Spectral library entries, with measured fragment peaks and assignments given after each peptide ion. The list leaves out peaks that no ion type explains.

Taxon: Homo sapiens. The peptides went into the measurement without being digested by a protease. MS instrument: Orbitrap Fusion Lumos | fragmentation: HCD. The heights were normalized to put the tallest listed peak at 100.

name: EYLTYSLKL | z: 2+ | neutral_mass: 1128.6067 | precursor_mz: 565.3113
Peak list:
132.102 <22> y(1);
136.076 <38> imm. Y;
187.144 <10> LT-CO internal;
201.123 <10> SL internal;
215.139 <18> LT internal;
242.187 <25> y(2)-H2O;
260.197 <40> y(2);
265.118 <100> a(2);
275.103 <14> b(2)-H2O;
293.114 <30> b(2);
329.219 <10> SLK internal;
334.141 <18> TYS-H2O internal;
352.151 <11> TYS internal;
373.282 <12> y(3);
388.187 <21> b(3)-H2O;
460.313 <42> y(4);
489.233 <34> b(4)-H2O;
623.377 <56> y(5);
724.425 <97> y(6);
837.508 <50> y(7)
Confidence: 0.99

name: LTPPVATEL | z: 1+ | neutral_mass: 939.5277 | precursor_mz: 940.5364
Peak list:
167.118 <1> PP-CO internal;
169.133 <2> PV-CO internal;
195.113 <2> PP internal;
197.128 <3> PV internal;
268.166 <4> PVA internal;
294.181 <17> PPV internal;
365.218 <17> PPVA internal;
369.214 <2> PVAT internal;
409.243 <1> b(4);
415.220 <1> y(4)-H2O;
466.266 <9> PPVAT internal;
498.256 <2> PVATE internal;
551.355 <1> a(6);
561.340 <3> b(6)-H2O;
579.351 <3> b(6);
595.310 <10> PPVATE internal;
611.337 <1> y(6)-H2O;
629.352 <8> y(6);
662.386 <2> b(7)-H2O;
680.397 <2> b(7);
708.395 <9> y(7)-H2O;
726.404 <100> y(7);
791.430 <2> b(8)-H2O
Confidence: 0.99

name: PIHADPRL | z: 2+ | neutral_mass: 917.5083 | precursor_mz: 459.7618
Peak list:
110.071 <13> imm. H;
132.102 <2> y(1);
183.149 <11> a(2);
209.103 <3> HA internal;
211.144 <2> b(2);
251.150 <4> IH internal;
254.161 <6> PR internal;
324.130 <30> HAD internal;
348.203 <6> b(3);
354.693 <17> y(6) 2+;
368.228 <3> y(3)-NH3;
385.256 <100> y(3);
411.236 <2> y(7) 2+;
419.238 <2> b(4);
437.215 <4> IHAD internal;
534.267 <23> b(5);
571.320 <5> y(5);
708.379 <11> y(6);
821.464 <2> y(7)
Confidence: 0.99